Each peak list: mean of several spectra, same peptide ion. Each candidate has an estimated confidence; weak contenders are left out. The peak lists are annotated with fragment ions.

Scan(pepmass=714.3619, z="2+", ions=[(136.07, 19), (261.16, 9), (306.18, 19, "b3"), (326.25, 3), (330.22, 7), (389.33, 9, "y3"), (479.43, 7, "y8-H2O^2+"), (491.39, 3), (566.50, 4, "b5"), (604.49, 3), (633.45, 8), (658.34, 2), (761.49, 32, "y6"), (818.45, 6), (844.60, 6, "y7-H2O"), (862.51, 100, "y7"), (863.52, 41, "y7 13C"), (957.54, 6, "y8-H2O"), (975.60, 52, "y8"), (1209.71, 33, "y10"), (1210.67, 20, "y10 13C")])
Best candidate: FASFLTENETIR
Match confidence: 0.99
Elemental formula: C64H98N16O21
Bonds covered: 6 of 11
Order not shown by the fragments: F1-A2, E7-E9, T10-R12

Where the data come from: Taxon: Zea mays. Dissociation method: HCD. Expect fragment mass errors of up to 0.5 m/z.